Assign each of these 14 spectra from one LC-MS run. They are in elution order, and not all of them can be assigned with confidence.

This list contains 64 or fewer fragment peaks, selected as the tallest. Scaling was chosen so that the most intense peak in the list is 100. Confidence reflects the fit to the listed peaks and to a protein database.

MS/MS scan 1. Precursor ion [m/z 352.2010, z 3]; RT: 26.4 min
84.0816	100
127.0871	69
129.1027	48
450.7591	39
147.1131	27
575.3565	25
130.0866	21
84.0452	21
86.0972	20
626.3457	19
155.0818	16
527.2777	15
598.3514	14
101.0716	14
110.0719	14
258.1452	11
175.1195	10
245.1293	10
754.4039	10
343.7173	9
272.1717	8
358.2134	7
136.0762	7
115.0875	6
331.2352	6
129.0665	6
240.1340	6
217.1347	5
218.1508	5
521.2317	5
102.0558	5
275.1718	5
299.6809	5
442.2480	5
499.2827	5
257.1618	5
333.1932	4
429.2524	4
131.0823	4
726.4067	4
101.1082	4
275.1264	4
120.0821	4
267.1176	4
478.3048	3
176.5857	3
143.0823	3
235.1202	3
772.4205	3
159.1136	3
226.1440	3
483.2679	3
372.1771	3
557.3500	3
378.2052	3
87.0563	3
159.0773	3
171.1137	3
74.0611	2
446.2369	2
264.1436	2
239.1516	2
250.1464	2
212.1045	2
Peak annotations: 84.05 E-18 immonium | 84.08 K-17 immonium | 101.07 Q immonium | 101.11 a1 | 102.06 E immonium | 171.11 y3^2 | 264.14 y5^2 | 527.28 y5 | 626.35 y6 | 754.40 y7
Putative peptide: KATQVGEKPP
Estimated probability: 0.35

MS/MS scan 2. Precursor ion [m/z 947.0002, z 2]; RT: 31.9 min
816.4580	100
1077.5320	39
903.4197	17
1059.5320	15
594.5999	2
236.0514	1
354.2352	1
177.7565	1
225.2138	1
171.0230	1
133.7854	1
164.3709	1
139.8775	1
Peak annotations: -
Putative peptide: unassigned

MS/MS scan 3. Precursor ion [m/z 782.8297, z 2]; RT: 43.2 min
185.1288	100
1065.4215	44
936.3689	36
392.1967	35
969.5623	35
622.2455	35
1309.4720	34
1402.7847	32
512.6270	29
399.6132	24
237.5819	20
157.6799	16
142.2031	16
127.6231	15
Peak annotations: 185.13 b2 | 392.20 y3 | 622.25 y5 | 936.37 y8 | 1065.42 y9 | 1309.47 y11
Putative peptide: LAADEEENADN[Deamidated]NMK
Estimated probability: 0.80
Other candidates: LAADEEENADNN[Deamidated]MK (confidence 0.10)
These differ only in where the modification sits.
From protein: Transferrin receptor protein 1 (Tfrc, Q62351)

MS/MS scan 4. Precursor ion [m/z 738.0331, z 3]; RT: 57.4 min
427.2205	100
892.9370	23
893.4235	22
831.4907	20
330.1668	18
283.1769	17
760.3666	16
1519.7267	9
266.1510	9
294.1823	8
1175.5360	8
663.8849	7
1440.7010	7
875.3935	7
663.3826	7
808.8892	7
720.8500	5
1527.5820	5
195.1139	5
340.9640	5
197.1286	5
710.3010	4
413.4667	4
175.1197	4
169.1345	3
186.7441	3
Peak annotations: 169.13 internal-PV-28 | 195.11 internal-PP | 197.13 internal-PV | 266.15 internal-PPA | 283.18 internal-PGK | 294.18 internal-PPV | 330.17 y3 | 427.22 y4 | 760.37 b16^2 | 808.89 b17^2 | 892.94 b19^2 | 1519.73 b16
Putative peptide: GSSLPGKPSSPHSGQDPPAPPVD selected as M+1
Estimated probability: 0.60

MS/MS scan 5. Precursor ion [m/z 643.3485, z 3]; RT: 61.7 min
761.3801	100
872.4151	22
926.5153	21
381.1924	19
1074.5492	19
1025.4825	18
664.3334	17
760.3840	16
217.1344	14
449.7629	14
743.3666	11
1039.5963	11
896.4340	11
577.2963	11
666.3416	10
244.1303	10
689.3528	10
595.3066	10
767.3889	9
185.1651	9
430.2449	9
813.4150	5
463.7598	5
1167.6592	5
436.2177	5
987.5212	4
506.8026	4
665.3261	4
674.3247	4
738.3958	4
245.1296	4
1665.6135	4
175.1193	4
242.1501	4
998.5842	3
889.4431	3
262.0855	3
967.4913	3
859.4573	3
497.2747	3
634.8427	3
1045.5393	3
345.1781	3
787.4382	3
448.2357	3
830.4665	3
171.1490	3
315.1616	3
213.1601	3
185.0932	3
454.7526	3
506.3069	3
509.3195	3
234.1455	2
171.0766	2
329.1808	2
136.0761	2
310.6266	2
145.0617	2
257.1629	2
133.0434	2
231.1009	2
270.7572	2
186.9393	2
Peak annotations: 145.06 internal-SG | 185.09 internal-PS | 217.13 a2 | 234.15 y2 | 242.15 internal-LQ | 245.13 b2 | 329.18 internal-GTGL | 345.18 y3-17 | 381.19 y8^2 | 430.24 b4 | 436.22 y9-18^2 | 454.75 b10-18^2 | 463.76 b10^2 | 497.27 internal-PAGTGL | 577.30 y6 | 664.33 y7 | 738.40 b8-18 | 743.37 y8-18 | 761.38 y8 | 813.42 b9 | 872.42 y9-17 | 889.44 y9 | 926.52 b10 | 1039.60 b11 | 1167.66 b12
Putative peptide: PFGKPAGTGLLQPSGGTQSK
Estimated probability: 0.90
Explained intensity: 57%; Bond coverage: 9 of 19; From protein: Replication protein A 70 kDa DNA-binding subunit (Rpa1, Q8VEE4)

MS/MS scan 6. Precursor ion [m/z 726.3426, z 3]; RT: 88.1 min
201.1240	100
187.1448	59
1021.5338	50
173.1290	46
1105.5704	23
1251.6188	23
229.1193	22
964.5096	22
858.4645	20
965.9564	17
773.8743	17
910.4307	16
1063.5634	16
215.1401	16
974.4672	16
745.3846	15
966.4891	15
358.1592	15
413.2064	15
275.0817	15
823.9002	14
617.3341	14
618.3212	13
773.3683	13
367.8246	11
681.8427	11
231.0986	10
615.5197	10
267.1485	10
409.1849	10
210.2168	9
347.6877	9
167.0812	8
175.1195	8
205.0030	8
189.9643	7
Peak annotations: 175.12 y1 | 201.12 a2 | 229.12 b2 | 358.16 b3 | 773.37 y13^2 | 773.87 y13^2+i | 823.90 y14^2 | 965.96 y17-17^2 | 974.47 y17^2 | 1105.57 y9
Putative peptide: DLEATTSESHSSEQWSLLR selected as M+1
Estimated probability: 0.75

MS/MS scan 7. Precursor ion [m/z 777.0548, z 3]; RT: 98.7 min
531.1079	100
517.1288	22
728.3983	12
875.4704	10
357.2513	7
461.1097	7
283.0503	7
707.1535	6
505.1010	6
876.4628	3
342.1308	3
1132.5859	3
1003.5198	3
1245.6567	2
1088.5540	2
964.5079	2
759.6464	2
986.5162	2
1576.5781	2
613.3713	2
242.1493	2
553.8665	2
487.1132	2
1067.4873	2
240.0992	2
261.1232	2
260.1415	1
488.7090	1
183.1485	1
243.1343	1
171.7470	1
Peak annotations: 260.14 b2 | 357.25 y3 | 613.37 y6 | 728.40 y7 | 875.47 y8 | 986.52 y9-17 | 1003.52 y9 | 1067.49 b8-17 | 1132.59 y10 | 1245.66 y11
Putative peptide: MKPYLC[Carbamidomethyl]YQLEQFN[Deamidated]GQAPLK
Estimated probability: 0.90
Explained intensity: 20%; Bond coverage: 8 of 18; From protein: DNA dC->dU-editing enzyme APOBEC-3 (Apobec3, Q99J72)

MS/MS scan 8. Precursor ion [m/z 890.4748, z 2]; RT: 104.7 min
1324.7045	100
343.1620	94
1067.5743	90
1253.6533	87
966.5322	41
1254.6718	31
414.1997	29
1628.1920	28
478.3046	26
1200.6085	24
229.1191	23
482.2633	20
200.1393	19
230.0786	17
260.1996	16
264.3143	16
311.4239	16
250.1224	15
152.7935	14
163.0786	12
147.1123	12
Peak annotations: 147.11 y1 | 229.12 b2 | 230.08 internal-DN | 260.20 y2 | 343.16 b3 | 414.20 internal-DNIA | 478.30 y4 | 966.53 y9 | 1067.57 y10 | 1253.65 y11 | 1324.70 y12
Putative peptide: IDNIAWTSQSSVAFIK
Estimated probability: 0.99
Explained intensity: 73%; Bond coverage: 9 of 15; From protein: SLAM family member 5 (Cd84, Q18PI6)

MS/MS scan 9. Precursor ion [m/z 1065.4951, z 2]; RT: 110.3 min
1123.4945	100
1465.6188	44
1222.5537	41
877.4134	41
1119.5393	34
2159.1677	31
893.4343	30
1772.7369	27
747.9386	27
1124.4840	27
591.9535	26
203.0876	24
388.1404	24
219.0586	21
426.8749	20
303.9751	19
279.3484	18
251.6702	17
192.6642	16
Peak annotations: 203.09 b2 | 877.41 y7 | 1123.49 y9 | 1222.55 y10 | 1465.62 y12
Putative peptide: AMLTTFNEVDMSNIQEMR
Estimated probability: 0.90
Explained intensity: 43%; Bond coverage: 5 of 17; From protein: Dihydrolipoyllysine-residue succinyltransferase component of 2-oxoglutarate dehydrogenase complex, mitochondrial (Dlst, Q9D2G2); Cleavage: one end was not made by the enzyme

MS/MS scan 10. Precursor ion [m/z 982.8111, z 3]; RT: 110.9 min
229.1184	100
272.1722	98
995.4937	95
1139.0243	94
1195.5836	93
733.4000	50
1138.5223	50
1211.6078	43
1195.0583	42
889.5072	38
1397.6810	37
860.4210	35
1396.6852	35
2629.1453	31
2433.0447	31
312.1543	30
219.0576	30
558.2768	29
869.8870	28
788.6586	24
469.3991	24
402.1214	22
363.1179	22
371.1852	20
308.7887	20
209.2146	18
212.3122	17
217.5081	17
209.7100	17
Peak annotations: 229.12 b2 | 272.17 y2 | 558.28 b5 | 733.40 y6 | 1138.52 y21^2 | 1139.02 y21^2+i | 1195.06 y22^2 | 1211.61 y10 | 1396.69 y12 | 1397.68 y12+i
Putative peptide: VELSEIN[Deamidated]GDAGSTYINASYIDGFKEPR
Estimated probability: 0.45
Other candidates: VELSEINGDAGSTYIN[Deamidated]ASYIDGFKEPR (confidence 0.35)
These differ only in where the modification sits.

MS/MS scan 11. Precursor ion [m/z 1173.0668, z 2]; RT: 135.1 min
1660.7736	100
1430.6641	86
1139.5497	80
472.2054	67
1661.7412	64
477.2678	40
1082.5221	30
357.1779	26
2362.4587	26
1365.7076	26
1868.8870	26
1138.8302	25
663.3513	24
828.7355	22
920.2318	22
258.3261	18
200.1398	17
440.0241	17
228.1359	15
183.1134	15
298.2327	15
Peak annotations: 200.14 a2 | 228.14 b2 | 357.18 b3 | 472.21 b4 | 477.27 y5 | 663.35 y6 | 1082.52 y10 | 1139.55 y11 | 1430.66 y13 | 1660.77 y15
Putative peptide: NLEDLVTEYQGNFSAWSGVSK selected as M+1
Estimated probability: 0.90
Explained intensity: 64%; Bond coverage: 9 of 20; From protein: Cytokine receptor common subunit gamma (Il2rg, P34902)

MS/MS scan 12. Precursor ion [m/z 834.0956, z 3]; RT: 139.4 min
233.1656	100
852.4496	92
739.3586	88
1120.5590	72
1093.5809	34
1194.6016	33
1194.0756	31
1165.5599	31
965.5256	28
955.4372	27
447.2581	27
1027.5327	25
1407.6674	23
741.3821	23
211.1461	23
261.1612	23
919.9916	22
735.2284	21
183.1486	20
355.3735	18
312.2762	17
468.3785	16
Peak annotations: 183.15 internal-PL-28 | 211.15 internal-PL | 233.17 a2 | 261.16 b2 | 447.26 y4 | 739.36 y6 | 852.45 y7 | 965.53 y8 | 1027.53 y18^2 | 1093.58 y9 | 1120.56 y20^2 | 1165.56 b11 | 1194.08 y21^2 | 1407.67 b13
Putative peptide: IFGESEQAAPLIEQLIYEQATK + a sodium ion in place of a proton (+21.982 Da) (site open)
Estimated probability: 0.40

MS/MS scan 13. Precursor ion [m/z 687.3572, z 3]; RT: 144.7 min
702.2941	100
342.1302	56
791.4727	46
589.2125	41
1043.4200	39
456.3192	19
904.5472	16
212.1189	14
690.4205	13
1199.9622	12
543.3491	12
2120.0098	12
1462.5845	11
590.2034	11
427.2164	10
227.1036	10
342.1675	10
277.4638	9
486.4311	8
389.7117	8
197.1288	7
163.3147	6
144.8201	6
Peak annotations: 197.13 internal-PV | 227.10 internal-PE | 342.13 internal-PED | 456.32 y4 | 543.35 y5 | 589.21 b5 | 690.42 y6 | 702.29 b6 | 791.47 y7 | 904.55 y8 | 1043.42 b9
Putative peptide: M[Oxidation]GE[Dehydrated]SWIPEDLLTFSPVLK
Estimated probability: 0.20
Other candidates: M[Oxidation]GES[Dehydrated]WIPEDLLTFSPVLK (confidence 0.15)
These differ only in where the modification sits.

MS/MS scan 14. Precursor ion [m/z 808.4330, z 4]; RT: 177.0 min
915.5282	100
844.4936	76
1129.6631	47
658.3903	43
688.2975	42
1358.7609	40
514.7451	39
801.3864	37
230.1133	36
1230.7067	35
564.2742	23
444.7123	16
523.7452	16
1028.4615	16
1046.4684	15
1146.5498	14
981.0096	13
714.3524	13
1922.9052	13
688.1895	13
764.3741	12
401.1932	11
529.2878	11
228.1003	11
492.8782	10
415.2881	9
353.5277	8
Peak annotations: 230.11 internal-QT | 658.39 y5 | 688.30 b7 | 801.39 b8 | 844.49 y7 | 915.53 y8 | 1028.46 b11-18 | 1129.66 y10 | 1230.71 y11 | 1358.76 y12
Putative peptide: M[Oxidation]AASLSE[Dehydrated]LSGTVAQTVTQVQTTLASVQELLR
Estimated probability: 0.15
Other candidates: M[Oxidation]AAS[Dehydrated]LSELSGTVAQTVTQVQTTLASVQELLR (confidence 0.10); M[Oxidation]AASLS[Dehydrated]ELSGTVAQTVTQVQTTLASVQELLR (confidence 0.10)
These differ only in where the modification sits.

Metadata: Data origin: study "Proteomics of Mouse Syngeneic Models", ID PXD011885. Taxon: Mus musculus. Recorded for this sample: strain: EL4; tumor type: T cell lymphoma; extract: membrane-enriched fraction. Proteolytic enzyme: trypsin. Spectra were recorded on Q Exactive using HCD fragmentation.